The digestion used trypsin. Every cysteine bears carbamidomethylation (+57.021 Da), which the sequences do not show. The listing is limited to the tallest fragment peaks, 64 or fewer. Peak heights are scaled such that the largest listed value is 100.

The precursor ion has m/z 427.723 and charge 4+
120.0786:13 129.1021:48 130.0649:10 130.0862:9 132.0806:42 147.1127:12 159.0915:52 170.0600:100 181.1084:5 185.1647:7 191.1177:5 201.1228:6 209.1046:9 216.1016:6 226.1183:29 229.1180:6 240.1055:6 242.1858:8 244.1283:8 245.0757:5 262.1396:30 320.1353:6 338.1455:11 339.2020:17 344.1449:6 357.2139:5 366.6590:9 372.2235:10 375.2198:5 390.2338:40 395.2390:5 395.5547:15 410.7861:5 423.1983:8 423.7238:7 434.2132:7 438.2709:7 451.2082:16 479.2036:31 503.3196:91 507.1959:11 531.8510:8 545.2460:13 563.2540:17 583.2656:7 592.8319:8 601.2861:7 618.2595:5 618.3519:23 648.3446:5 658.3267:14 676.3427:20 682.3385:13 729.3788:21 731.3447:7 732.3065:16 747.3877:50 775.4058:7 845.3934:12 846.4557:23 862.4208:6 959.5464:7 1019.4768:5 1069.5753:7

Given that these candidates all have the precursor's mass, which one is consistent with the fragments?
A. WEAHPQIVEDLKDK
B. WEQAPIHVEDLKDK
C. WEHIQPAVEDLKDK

A fits best.

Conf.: 0.99
Annotation:
- 147.11: y1 +K
- 262.14: y2 +D
- 390.23: y3 +K
- 503.32: y4 +L
- 618.35: y5 +D
- 747.39: y6 +E
- 846.46: y7 +V
- 959.55: y8 +I
- 592.83: y10(2+) +PQ
- 395.55: y10(3+)
- 862.42: b7
- 129.10: y1-H2O
- 130.09: y1-NH3
- 244.13: y2-H2O
- 372.22: y3-H2O
- 729.38: y6-H2O
- 732.31: b6-NH3
- 366.66: b6-NH3(2+)
- 845.39: b7-NH3
- 423.20: b7-NH3(2+)
- 181.11: internal AH-CO
- 201.12: internal VE-CO
- 209.10: internal AH
- 226.12: internal PQ
- 229.12: internal VE
- 242.19: internal LK
- 245.08: internal ED
- 320.14: internal EAH-H2O
- 338.15: internal EAH
- 339.20: internal PQI
- 344.14: internal VED
- 357.21: internal DLK
- 434.21: internal AHPQ
- 438.27: internal PQIV
- 682.34: internal PQIVED
- 159.09: imm. W